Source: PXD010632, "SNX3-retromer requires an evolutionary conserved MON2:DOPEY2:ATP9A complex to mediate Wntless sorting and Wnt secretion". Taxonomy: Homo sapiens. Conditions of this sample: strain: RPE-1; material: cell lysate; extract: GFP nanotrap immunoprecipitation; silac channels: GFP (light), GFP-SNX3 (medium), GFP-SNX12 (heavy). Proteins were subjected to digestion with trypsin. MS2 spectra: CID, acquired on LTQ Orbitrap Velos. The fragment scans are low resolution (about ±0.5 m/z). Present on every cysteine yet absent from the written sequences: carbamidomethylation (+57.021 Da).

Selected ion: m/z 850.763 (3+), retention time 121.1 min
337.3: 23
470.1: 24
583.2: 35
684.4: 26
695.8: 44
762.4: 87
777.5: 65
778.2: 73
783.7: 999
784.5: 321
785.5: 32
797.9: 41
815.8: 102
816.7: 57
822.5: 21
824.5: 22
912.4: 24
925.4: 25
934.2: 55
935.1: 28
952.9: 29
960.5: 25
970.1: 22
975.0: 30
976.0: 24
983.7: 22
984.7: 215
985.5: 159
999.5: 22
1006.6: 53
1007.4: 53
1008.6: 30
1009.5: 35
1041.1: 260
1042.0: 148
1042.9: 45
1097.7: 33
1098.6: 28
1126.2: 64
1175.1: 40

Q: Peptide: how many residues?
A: The peptide has 22 residues.

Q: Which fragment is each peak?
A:
337.3	y2
470.1	b5
583.2	b6
684.4	b7
783.7	y20^3
815.8	y21-H2O^3
912.4	y7
934.2	y15^2
984.7	y16^2
1041.1	y17^2 or b19-H2O^2
1097.7	y18^2
1126.2	y19^2

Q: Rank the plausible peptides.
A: SDPGLLTNTM[Oxidation]DVFVK[Label:2H(4)]EPSFDWK[Label:2H(4)] (99%)

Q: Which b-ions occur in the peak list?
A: b5, b6 and b7.

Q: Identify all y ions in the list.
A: y2, y7, y15, y16, y18, y19 and y20.

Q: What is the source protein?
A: DNA-dependent protein kinase catalytic subunit (PRKDC, P78527), residues 3993 to 4014.

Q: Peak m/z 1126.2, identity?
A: The identity of the m/z 1126.2 peak is y19^2: the last 19 residues (GLLTNTMDVFVKEPSFDWK), charge 2+.